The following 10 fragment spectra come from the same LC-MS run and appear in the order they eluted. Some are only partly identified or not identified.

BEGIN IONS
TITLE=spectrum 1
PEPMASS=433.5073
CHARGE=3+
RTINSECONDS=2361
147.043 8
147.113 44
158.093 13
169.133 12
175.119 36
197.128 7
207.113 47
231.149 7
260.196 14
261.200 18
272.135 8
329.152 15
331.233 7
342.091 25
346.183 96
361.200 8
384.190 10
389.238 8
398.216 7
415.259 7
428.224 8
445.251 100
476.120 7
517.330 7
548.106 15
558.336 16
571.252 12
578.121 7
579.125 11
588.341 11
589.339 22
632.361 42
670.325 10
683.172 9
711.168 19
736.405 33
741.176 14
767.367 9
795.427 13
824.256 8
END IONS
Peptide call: SHGQDYLVGNR + an iron(III) ion in place of three protons (+52.911 Da) (site open), probability 0.90
Fragment annotation: 158.09: y1-NH3, 175.12: y1, 272.14: y2-NH3, 329.15: y3-NH3, 346.18: y3, 361.20: y6++, 428.22: y4-NH3, 445.25: y4, 558.34: y5, 578.12: b5, 741.18: b6

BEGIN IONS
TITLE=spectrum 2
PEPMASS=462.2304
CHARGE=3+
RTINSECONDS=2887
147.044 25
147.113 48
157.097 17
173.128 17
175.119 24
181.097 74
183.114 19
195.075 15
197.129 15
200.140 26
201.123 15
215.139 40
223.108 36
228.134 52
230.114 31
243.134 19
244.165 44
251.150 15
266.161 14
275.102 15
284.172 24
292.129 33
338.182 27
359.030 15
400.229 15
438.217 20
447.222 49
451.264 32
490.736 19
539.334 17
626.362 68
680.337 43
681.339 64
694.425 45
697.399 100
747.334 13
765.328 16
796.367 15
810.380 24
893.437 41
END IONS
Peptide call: YQLSPFNH[Carbamidomethyl]GHK, probability 0.65
Fragment annotation: 147.11: y1, 266.16: y2-H2O, 275.10: b2-NH3, 284.17: y2, 292.13: b2, 447.22: y7++, 490.74: y8++, 893.44: y7

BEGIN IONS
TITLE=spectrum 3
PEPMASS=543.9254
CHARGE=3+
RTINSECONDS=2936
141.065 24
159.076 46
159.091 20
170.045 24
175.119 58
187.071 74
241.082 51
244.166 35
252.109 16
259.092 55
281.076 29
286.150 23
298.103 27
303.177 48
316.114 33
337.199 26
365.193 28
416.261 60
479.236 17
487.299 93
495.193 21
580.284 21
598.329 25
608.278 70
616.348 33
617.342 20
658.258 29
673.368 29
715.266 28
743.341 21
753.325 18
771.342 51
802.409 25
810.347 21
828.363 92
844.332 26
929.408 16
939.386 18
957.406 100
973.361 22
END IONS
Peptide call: IGGHGGEYGE[Carbamidomethyl]EALQR, probability 0.40; IGGHGGEYGEE[Carbamidomethyl]ALQR, probability 0.30
Too few site-determining ions to place the modification firmly.
Fragment annotation, assuming the first: 159.08: int(GE-CO), 175.12: y1, 187.07: int(GE), 252.11: int(GGH), 286.15: y2-NH3, 298.10: int(E[Carbamidomethyl]E-H2O), 303.18: y2, 316.11: int(E[Carbamidomethyl]E), 337.20: a4, 365.19: b4, 416.26: y3, 479.24: b6, 487.30: y4, 580.28: a7, 598.33: y5-H2O, 608.28: b7, 753.33: b8-H2O, 771.34: b8, 802.41: y6, 810.35: b9-H2O, 828.36: b9

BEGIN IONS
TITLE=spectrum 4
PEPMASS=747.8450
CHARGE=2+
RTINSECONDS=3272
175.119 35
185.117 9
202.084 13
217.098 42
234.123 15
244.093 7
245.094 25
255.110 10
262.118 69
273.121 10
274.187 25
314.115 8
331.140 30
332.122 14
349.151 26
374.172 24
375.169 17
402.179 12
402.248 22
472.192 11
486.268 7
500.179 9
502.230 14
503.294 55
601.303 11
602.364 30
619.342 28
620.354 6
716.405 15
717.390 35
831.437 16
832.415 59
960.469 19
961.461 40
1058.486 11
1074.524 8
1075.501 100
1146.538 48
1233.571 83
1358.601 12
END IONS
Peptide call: FNSANEDN[Deamidated]VTQVR, probability 0.90; FNSAN[Deamidated]EDNVTQVR, probability 0.05
Too few site-determining ions to place the modification firmly.
Chemical formula: C61H95N19O25; Error: +0.5 ppm; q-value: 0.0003; Protein: Catalase (Cat, P04762)
Fragment annotation, assuming the first: 175.12: y1, 202.08: int(NS), 234.12: a2, 244.09: int(NE), 245.09: b2-NH3, 255.11: int(NSA-H2O), 262.12: b2, 273.12: int(NSA), 274.19: y2, 331.14: b3-H2O, 332.12: b3-NH3, 349.15: b3, 402.18: b4-H2O, 402.25: y3, 486.27: y4-NH3, 503.29: y4, 602.36: y5, 717.39: y6, 832.42: y7, 961.46: y8, 1075.50: y9, 1146.54: y10, 1233.57: y11

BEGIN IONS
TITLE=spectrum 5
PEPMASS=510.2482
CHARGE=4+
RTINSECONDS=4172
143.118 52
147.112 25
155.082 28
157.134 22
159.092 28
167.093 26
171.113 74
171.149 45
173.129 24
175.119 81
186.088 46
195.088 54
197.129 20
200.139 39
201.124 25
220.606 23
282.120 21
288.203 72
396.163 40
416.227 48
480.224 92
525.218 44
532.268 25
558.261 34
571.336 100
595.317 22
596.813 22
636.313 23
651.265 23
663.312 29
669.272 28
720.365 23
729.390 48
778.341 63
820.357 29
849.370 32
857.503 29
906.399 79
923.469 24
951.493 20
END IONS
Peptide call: HGSWGSGLDM[Oxidation]HTK[Carbamidomethyl]PWIR, probability 0.35
Fragment annotation: 159.09: Imm-W, 167.09: a2, 175.12: y1, 195.09: b2, 282.12: b3, 288.20: y2, 525.22: b5, 571.34: y4, 651.27: b7-H2O, 669.27: b7, 857.50: y6

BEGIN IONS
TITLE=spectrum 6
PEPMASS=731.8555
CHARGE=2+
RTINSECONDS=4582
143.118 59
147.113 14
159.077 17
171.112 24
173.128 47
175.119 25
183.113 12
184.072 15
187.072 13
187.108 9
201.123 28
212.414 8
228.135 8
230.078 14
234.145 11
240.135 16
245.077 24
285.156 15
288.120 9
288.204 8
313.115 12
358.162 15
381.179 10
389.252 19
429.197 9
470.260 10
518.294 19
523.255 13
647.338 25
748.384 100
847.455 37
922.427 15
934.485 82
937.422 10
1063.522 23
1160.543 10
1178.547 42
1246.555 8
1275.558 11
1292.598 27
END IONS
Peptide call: GLNS[Formyl]ESVTEETLR, probability 0.90
Chemical formula: C59H99N17O26; Error: +1.2 ppm; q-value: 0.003; Protein: Carbamoyl-phosphate synthase [ammonia], mitochondrial (Cps1, P07756)
Fragment annotation: 143.12: a2, 171.11: b2, 173.13: int(VT-CO), 175.12: y1, 183.11: int(VT-H2O), 187.11: int(SV), 201.12: int(VT), 228.14: int(LN), 230.08: int(NS[Formyl]), 245.08: int(S[Formyl]E), 285.16: b3, 288.20: y2, 389.25: y3, 518.29: y4, 647.34: y5, 748.38: y6, 847.46: y7, 934.49: y8, 1063.52: y9, 1160.54: y10-H2O, 1178.55: y10, 1275.56: y11-NH3, 1292.60: y11

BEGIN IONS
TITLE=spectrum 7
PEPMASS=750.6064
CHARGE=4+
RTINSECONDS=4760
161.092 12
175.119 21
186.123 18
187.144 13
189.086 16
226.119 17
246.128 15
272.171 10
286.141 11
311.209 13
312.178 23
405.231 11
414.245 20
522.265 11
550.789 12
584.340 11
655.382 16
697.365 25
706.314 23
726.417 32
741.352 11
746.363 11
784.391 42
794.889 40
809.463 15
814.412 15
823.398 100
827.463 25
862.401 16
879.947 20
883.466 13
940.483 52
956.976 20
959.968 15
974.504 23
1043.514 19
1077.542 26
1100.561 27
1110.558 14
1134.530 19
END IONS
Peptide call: TSGKPIAATM[Oxidation]C[Carbamidomethyl]IGPEGDLHGVSP[Oxidation]GEC[Carbamidomethyl]AVR, probability 0.30
Fragment annotation: 161.09: a2, 175.12: y1, 189.09: b2, 286.14: int(GDL), 405.23: b9-H2O++, 584.34: b6, 655.38: b7, 726.42: b8, 809.46: b9-H2O, 827.46: b9, 974.50: b10, 1134.53: b11

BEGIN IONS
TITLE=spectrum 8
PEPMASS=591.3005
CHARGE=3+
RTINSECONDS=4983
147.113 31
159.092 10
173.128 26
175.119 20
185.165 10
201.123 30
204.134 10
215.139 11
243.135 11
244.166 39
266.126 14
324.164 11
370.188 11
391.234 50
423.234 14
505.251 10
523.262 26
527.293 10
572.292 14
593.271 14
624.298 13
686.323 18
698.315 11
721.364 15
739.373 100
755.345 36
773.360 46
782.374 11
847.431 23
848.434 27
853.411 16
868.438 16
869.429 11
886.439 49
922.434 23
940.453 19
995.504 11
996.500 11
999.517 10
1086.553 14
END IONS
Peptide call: HQGSLYSLFPDH[Carbamidomethyl]SVK, probability 0.60; HQGSLYSLFPDHSVK[Carbamidomethyl], probability 0.10
Too few site-determining ions to place the modification firmly.
Fragment annotation, assuming the first: 147.11: y1, 173.13: int(SL-CO), 201.12: int(SL), 266.13: b2, 370.19: y6++, 505.25: b5-H2O, 523.26: b5, 527.29: y4, 593.27: int(PDH[Carbamidomethyl]SV), 686.32: b6, 721.36: y6-H2O, 739.37: y6, 755.35: b7-H2O, 773.36: b7, 868.44: b8-H2O, 886.44: b8, 999.52: y8, 1086.55: y9

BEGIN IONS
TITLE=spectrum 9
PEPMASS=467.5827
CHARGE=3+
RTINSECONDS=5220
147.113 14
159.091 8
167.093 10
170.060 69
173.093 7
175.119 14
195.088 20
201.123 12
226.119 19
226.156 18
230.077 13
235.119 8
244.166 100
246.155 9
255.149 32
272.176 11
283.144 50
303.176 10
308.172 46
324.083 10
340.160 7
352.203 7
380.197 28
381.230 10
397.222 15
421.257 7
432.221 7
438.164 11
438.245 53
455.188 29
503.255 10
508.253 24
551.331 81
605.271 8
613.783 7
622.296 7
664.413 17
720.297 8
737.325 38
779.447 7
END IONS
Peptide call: WIPQN[Ammonia-loss]DLLGHPK, probability 0.35; WIPQ[Ammonia-loss]NDLLGHPK, probability 0.15; WLPQ[Ammonia-loss]NDLLGHPK, probability 0.10; WLPQ[Ammonia-loss]NDILGHPK, probability 0.10
Fragment annotation, assuming the first: 147.11: y1, 159.09: Imm-W, 167.09: int(GH-CO), 195.09: int(GH), 226.12: int(PQ), 226.16: y2-H2O, 235.12: int(HP), 244.17: y2, 272.18: a2, 308.17: int(LGH), 397.22: b3, 421.26: int(LLGH), 438.16: int(PQN[Ammonia-loss]D), 438.25: y4, 508.25: b4-NH3, 551.33: y5, 605.27: b5-NH3, 622.30: b5, 664.41: y6, 720.30: b6-NH3, 737.33: b6, 779.45: y7

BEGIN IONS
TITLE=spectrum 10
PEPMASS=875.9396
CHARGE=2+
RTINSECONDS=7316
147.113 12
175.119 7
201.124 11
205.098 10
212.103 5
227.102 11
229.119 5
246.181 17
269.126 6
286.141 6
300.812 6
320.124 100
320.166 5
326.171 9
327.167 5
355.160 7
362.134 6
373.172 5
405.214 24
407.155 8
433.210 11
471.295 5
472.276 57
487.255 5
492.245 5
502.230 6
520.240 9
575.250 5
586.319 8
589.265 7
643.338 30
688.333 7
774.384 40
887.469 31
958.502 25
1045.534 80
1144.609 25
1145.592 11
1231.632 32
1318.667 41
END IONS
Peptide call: FGDLSSVSAIMGNPQ[Deamidated]VK, probability 0.90; FGDLSSVSAIMGN[Deamidated]PQVK, probability 0.05
Too few site-determining ions to place the modification firmly.
Chemical formula: C76H123N19O26S; Error: +2.2 ppm; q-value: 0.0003
Fragment annotation, assuming the first: 147.11: y1, 201.12: int(LS), 205.10: b2, 212.10: int(NP), 227.10: int(PQ[Deamidated]), 229.12: int(DL), 246.18: y2, 269.13: int(GNP), 286.14: int(GDL), 320.12: b3, 326.17: int(PQ[Deamidated]V), 373.17: int(GDLS), 405.21: a4, 433.21: b4, 472.28: y4, 492.25: a5, 502.23: b5-H2O, 520.24: b5, 586.32: y5, 589.27: b6-H2O, 643.34: y6, 688.33: b7-H2O, 774.38: y7, 887.47: y8, 958.50: y9, 1045.53: y10, 1144.61: y11, 1231.63: y12, 1318.67: y13

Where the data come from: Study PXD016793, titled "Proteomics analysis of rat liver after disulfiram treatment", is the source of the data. The sample was obtained from Rattus norvegicus. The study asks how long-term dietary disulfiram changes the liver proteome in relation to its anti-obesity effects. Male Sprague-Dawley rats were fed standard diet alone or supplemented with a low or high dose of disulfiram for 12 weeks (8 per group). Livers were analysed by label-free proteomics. Sample conditions: strain: Sprague-Dawley; material: liver; treatment: disulfiram; dose: 100 mg/kg body weight; medium: standard diet; time: 12 weeks. The digesting enzyme was trypsin. Acquisition: HCD on Q Exactive.